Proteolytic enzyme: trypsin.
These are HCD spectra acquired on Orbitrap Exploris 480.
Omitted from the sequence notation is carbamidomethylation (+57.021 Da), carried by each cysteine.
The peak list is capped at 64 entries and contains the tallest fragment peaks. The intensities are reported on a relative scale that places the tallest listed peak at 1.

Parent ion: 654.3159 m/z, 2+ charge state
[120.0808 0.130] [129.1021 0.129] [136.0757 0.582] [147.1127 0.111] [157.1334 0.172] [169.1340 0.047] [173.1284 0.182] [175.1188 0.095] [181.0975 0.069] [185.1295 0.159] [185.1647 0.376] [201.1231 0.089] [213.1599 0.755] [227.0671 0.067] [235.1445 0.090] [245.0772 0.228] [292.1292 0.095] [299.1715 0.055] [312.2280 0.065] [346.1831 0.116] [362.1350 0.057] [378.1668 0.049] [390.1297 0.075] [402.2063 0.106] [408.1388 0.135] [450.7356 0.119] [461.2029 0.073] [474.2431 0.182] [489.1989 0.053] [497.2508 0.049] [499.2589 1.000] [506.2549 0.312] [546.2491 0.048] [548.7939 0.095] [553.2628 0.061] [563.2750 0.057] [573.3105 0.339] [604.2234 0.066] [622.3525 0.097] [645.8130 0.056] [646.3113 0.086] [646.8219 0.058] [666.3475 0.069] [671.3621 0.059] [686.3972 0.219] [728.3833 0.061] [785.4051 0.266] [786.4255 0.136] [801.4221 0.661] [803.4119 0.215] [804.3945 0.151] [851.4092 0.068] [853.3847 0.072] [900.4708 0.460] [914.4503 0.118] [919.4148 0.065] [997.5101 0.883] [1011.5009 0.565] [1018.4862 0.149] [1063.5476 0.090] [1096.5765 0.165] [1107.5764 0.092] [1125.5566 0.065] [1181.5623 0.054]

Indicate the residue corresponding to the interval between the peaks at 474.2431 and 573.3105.
For a gap of 99.0674, the match is valine (V), with residue mass 99.0684.

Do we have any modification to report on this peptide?
No, none.

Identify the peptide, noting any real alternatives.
{"EDYVDIVQGNR": 0.99}

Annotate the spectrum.
y7 = 801.42, Y immonium = 136.08, y5 = 573.31, b2 = 245.08, y6 = 686.40, y4 = 474.24, b3 = 408.14, y3 = 346.18, y1 = 175.12, y9 = 1063.55, b3-H2O = 390.13, b2-H2O = 227.07, b5-H2O = 604.22, b4-H2O = 489.20, internal DYV = 378.17

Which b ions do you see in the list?
b2 and b3.

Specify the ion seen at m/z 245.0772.
The signal at m/z 245.0772 corresponds to b2, namely the first 2 residues (ED), charge 1+.

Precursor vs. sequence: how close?
The computed m/z is 654.3149; the error is therefore +1.5 ppm.

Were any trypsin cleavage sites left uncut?
No missed sites.